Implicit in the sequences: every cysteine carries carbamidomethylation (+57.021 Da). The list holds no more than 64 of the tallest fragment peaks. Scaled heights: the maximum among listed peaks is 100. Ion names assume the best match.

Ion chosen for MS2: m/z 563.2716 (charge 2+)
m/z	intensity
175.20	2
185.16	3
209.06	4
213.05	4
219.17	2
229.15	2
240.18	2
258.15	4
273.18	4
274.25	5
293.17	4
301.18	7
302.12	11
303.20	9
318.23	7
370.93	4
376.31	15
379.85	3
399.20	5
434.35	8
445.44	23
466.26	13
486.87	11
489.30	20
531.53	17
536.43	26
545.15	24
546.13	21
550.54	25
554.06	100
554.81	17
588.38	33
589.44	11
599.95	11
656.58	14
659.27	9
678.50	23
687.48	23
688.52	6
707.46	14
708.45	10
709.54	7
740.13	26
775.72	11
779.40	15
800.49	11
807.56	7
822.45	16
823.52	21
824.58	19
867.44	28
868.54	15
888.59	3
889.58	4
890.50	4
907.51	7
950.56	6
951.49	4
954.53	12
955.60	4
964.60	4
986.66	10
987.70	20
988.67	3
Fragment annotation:
175.20	y1+
434.35	y3+
678.50	y5+
779.40	y6+
907.51	y7+
219.17	b2+
823.52	b7+
889.58	y7-H2O+
554.06	precursor-H2O++
Peptide call: AFQTEDMKR (secure)
Modified residues: none
Molecular formula: C47H76N14O16S
Error: +0.2 ppm
Intensity explained: 22%
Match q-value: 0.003
Protein match: Uncharacterized protein (NWMN_1102, A0A0H3KFX5)
Residues: 115-123
Taxon: Staphylococcus aureus
Termini: one end was not made by the enzyme

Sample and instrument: The sample was sourced from Staphylococcus aureus subsp. aureus str. Newman. Digestion was done with trypsin. Low-resolution MS/MS; allow 0.5 m/z on fragment masses.